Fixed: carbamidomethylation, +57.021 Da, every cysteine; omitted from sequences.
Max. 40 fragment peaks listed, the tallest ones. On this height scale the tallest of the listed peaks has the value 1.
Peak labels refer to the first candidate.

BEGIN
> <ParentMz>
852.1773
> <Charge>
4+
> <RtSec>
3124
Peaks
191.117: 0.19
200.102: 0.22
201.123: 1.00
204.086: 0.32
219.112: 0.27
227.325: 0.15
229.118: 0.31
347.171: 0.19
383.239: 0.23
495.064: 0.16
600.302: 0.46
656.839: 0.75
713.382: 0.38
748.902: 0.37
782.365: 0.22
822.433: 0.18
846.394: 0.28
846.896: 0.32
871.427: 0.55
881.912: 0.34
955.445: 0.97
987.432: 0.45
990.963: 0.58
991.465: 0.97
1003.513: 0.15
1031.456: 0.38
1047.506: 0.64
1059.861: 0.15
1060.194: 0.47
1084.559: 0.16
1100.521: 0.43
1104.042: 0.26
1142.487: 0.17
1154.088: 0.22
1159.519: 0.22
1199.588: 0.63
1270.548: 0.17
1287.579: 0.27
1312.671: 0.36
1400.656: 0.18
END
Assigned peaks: y3 +HVK (383.24), y7 (871.43), y8 +C (1031.46), y9 +Q (1159.52), y10 +Q (1287.58), y11 +L (1400.66), y12^2 +Y (782.37), y13^2 +Q (846.39), y14^2 +A (881.91), y15^2 +F (955.45), y16^2 +A (990.96), y17^2 +I (1047.51), y18^2 +L (1104.04), y27^3 (1059.86), b2 +DL (229.12), b9 (987.43), b10 +L (1100.52), b11 +V (1199.59), b11^2 (600.30), b12 +L (1312.67), b12^2 (656.84), b13^2 +I (713.38), b14^2 +A (748.90), b15^2 +F (822.43), b18^2 +AQY (1003.51), y9-NH3 (1142.49), y10-NH3 (1270.55), a2 (201.12), int. AF-CO (191.12), int. AQ (200.10), int. AF (219.11), int. FAQ (347.17), y13^2+i (846.90), y16^2+i (991.47), y27^3+i (1060.19)
Ranked matches:
1) DLGEEN(-nh3)FKALVLIAFAQYLQQCPFEDHVK, favoured

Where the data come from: The sample: material: plasma. Proteins were cut into peptides with trypsin. The fragmentation method was HCD.